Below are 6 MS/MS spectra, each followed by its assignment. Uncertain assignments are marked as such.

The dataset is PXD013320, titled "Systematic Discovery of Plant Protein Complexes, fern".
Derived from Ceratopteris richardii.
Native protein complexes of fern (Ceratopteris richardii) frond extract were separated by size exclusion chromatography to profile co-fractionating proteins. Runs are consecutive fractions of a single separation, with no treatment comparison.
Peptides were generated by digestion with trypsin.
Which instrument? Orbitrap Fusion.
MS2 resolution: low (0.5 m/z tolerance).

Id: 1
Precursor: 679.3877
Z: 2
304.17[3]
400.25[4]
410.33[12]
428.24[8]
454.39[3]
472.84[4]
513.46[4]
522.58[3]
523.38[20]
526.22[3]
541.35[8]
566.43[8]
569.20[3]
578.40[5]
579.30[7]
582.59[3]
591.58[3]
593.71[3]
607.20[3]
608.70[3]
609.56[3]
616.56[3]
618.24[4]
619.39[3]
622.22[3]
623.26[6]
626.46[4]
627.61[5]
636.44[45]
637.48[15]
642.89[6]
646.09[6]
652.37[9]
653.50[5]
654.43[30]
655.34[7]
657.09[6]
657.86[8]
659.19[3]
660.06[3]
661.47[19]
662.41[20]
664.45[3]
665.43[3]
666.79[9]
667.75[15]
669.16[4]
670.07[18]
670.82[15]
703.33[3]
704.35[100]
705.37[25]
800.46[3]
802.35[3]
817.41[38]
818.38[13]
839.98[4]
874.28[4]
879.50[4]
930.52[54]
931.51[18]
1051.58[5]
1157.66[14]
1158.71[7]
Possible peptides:
1) TVGGILLPSSAQSK | probable
Modified residues: none
Order not shown by the fragments: T1-V2, G3-I5, S9-K14
Identified fragments:
* 410.33 = b5-H2O
* 428.24 = b5
* 523.38 = b6-H2O
* 541.35 = b6
* 579.30 = y12²⁺
* 607.20 = y6
* 626.46 = a7
* 636.44 = b7-H2O
* 637.48 = b7-H2O 13C
* 654.43 = b7
* 655.34 = b7 13C
* 704.35 = y7
* 705.37 = y7 13C
* 800.46 = y8-NH3
* 817.41 = y8
* 818.38 = y8 13C
* 930.52 = y9
* 931.51 = y9 13C
* 1157.66 = y12
* 1158.71 = y12 13C

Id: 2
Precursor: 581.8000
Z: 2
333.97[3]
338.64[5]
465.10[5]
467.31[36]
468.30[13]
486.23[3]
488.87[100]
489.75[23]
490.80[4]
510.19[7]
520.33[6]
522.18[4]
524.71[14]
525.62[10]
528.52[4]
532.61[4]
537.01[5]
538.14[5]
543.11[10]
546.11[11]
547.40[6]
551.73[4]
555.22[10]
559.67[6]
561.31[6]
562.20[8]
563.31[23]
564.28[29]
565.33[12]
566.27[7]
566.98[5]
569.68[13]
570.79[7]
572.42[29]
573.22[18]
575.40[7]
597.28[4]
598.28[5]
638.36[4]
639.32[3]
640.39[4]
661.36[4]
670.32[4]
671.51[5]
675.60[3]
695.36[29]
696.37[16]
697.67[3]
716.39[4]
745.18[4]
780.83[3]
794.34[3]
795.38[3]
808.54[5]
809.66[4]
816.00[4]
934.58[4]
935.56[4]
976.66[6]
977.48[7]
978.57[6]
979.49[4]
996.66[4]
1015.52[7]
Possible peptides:
1) GGAPALGGDGYVK via the M+1 peak | confident
Modified residues: none
Protein: MACPF domain-containing protein (KP509_30G052100, A0A8T2R2C8)
Order not shown by the fragments: G1-A3, P4-A5, G8-D9, G10-V12
Identified fragments:
* 467.31 = b6
* 468.30 = b6 13C
* 488.87 = y10²⁺
* 563.31 = b8-H2O or y5-H2O
* 564.28 = y5-NH3
* 565.33 = y5-NH3 13C
* 572.42 = p-H2O²⁺
* 638.36 = y6
* 695.36 = y7
* 696.37 = b9
* 808.54 = y8
* 1015.52 = b12

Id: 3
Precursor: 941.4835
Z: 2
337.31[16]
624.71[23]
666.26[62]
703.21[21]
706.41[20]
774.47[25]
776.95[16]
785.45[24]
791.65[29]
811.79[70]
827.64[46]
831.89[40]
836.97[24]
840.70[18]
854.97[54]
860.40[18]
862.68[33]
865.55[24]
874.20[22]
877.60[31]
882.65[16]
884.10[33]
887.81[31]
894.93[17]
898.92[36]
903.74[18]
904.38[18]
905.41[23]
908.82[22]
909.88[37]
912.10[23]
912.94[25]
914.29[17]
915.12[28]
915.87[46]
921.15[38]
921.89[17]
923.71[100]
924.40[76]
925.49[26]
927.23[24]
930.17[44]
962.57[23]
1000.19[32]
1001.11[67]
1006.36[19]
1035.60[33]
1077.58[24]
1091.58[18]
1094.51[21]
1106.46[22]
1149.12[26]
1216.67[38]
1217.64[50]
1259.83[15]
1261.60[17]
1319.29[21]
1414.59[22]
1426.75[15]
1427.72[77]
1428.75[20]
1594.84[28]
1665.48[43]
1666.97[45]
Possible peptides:
1) EVAPTPAPPTEPAPAPAAPT | possible
Identified fragments:
* 666.26 = b7
* 860.40 = b9
* 921.15 = y10
* 1216.67 = y13
* 1426.75 = b15
* 1594.84 = b17
* 1665.48 = b18

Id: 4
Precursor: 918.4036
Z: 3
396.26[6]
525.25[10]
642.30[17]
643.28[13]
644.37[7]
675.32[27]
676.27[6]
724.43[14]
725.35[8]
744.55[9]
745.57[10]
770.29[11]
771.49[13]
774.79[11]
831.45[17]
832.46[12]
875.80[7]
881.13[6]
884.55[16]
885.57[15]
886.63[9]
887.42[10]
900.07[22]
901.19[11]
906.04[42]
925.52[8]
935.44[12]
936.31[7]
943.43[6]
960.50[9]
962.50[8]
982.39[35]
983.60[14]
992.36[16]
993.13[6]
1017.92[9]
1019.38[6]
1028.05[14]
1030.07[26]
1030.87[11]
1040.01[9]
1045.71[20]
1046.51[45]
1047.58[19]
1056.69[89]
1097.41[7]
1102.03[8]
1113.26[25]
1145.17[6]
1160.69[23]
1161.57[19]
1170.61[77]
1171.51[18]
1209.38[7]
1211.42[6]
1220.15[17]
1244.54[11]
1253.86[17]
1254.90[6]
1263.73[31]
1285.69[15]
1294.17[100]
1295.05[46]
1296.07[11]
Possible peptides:
1) GAVSVDIGANPSSEGADEDEGVDDQAVK with a sodium ion in place of a proton (+21.982 Da); the site is not settled | probable
Protein: TCTP domain-containing protein (KP509_36G052900, A0A8T2QBY6)
Identified fragments:
* 396.26 = b5-H2O
* 642.30 = b7
* 675.32 = y6
* 676.27 = y6 13C
* 724.43 = y14²⁺
* 770.29 = b9
* 831.45 = y8
* 884.55 = b10
* 935.44 = y18²⁺
* 943.43 = y9-NH3
* 960.50 = y9
* 992.36 = y19²⁺
* 1028.05 = y20²⁺
* 1040.01 = b22²⁺
* 1056.69 = y21²⁺
* 1097.41 = b23²⁺
* 1113.26 = y22²⁺
* 1170.61 = y23²⁺
* 1220.15 = y24²⁺
* 1263.73 = y25²⁺

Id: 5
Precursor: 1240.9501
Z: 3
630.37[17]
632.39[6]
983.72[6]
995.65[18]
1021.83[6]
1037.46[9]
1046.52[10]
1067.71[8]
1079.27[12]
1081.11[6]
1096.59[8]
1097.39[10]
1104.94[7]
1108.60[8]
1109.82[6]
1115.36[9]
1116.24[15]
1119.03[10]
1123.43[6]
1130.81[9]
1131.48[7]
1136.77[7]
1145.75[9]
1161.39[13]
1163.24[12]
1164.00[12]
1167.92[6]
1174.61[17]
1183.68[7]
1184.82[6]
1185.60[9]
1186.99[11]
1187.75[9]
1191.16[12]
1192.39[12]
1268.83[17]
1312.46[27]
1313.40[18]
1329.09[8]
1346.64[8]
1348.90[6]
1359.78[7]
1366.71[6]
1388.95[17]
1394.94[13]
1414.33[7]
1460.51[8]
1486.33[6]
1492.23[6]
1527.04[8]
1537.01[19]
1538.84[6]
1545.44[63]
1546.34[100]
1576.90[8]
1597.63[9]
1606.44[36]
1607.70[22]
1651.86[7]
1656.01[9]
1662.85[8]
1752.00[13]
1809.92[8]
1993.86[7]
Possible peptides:
1) AGPALVPYTLLSPNPAPADSHTSDPGM(+15.99)TGSGIPNSISI via the M+2 peak | likely
Identified fragments:
* 630.37 = y6
* 983.72 = b10
* 1079.27 = y22²⁺
* 1096.59 = b11
* 1163.24 = y24²⁺
* 1174.61 = y12-H2O
* 1183.68 = b12
* 1184.82 = b12 13C
* 1186.99 = b24²⁺
* 1192.39 = y12
* 1268.83 = y26²⁺
* 1312.46 = y27²⁺
* 1346.64 = y14
* 1359.78 = y28-H2O²⁺
* 1366.71 = a14
* 1394.94 = b14
* 1460.51 = b30²⁺
* 1545.44 = b32²⁺

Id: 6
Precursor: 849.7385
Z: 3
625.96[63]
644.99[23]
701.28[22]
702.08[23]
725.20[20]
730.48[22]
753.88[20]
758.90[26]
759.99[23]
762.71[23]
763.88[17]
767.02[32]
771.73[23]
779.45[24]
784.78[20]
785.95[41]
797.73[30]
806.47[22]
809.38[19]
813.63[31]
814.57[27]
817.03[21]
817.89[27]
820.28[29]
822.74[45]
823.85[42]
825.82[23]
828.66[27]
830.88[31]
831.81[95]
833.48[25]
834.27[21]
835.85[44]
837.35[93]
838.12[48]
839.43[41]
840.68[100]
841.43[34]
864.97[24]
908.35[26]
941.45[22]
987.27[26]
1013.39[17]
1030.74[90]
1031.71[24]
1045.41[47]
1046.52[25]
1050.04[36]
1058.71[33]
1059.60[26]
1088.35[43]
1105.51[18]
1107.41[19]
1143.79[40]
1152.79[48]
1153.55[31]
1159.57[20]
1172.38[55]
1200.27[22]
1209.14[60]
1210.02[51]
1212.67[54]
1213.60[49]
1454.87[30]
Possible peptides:
1) KLEDSPLDDSSSLLHEDSFPEGK via the M+2 peak | confident
Modified residues: none
Protein: Cytidyltransferase-like domain-containing protein (KP509_16G077600, A0A8T2T5W4)
Order not shown by the fragments: P6-D9, S10-L14, S18-F19, E21-K23
Identified fragments:
* 767.02 = y14²⁺
* 779.45 = y7
* 806.47 = y22³⁺
* 908.35 = y8
* 941.45 = b17²⁺
* 987.27 = y18²⁺
* 1013.39 = b9
* 1030.74 = y19²⁺
* 1045.41 = y9
* 1046.52 = y9 13C
* 1058.71 = b19²⁺
* 1088.35 = y20²⁺
* 1107.41 = b20²⁺
* 1152.79 = y21²⁺
* 1200.27 = b22²⁺ or y22-H2O²⁺
* 1209.14 = y22²⁺